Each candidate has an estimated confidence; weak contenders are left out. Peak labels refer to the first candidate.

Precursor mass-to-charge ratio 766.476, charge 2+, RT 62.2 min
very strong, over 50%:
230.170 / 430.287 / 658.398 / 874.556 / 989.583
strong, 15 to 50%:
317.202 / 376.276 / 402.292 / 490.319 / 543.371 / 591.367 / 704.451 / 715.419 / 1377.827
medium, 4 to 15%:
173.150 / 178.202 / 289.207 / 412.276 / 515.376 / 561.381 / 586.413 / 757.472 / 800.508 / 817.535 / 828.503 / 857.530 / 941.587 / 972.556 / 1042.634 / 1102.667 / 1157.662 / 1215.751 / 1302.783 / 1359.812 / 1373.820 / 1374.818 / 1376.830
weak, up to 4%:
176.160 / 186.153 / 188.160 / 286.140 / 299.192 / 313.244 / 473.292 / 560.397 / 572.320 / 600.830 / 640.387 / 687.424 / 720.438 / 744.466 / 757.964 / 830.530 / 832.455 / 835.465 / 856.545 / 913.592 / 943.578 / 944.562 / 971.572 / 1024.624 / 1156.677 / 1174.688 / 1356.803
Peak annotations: 376.276 -> y1 +K[TMT6plex]; 490.319 -> y2 +N; 591.367 -> y3 +T; 704.451 -> y4 +L; 817.535 -> y5 +I; 874.556 -> y6 +G; 989.583 -> y7 +N[Deamidated]; 1102.667 -> y8 +I; 1215.751 -> y9 +L; 317.202 -> b1 +[TMT6plex]-S; 430.287 -> b2 +L; 543.371 -> b3 +I; 658.398 -> b4 +N[Deamidated]; 715.419 -> b5 +G; 828.503 -> b6 +I; 941.587 -> b7 +L; 1042.634 -> b8 +T; 1156.677 -> b9 +N; 473.292 -> y2-NH3; 687.424 -> y4-NH3; 800.508 -> y5-NH3; 856.545 -> y6-H2O; 857.530 -> y6-NH3; 971.572 -> y7-H2O; 972.556 -> y7-NH3; 412.276 -> b2-H2O; 640.387 -> b4-H2O; 1024.624 -> b8-H2O; 289.207 -> a1; 402.292 -> a2; 515.376 -> a3; 913.592 -> a7; 757.472 -> p-H2O++; 757.964 -> p-NH3++; 286.140 -> IN[Deamidated]G internal; 230.170 -> whole tag
Plausible peptides:
- [TMT6plex]-SLIN[Deamidated]GILTNK[TMT6plex] [0.99]
Calculated mass: 1530.9387 Da
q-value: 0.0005
Protein: 17-beta-hydroxysteroid dehydrogenase 13 (Hsd17b13, Q8VCR2)
Position in protein: 245-254
Protein's organism: Mus musculus
Precursor neutral mass: 1530.937 Da

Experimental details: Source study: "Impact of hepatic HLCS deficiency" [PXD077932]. Organism of origin: Mus musculus. Sample details: run type: fraction series; material: liver; genotype: Hlcs floxed; time: 24 h fasted; tmt mix: eGFP-injected control and iCre-injected Hlcs liver knockout; fraction: 11. Digestion was done with trypsin. Acquisition details: instrument Orbitrap Fusion Lumos, fragmentation HCD.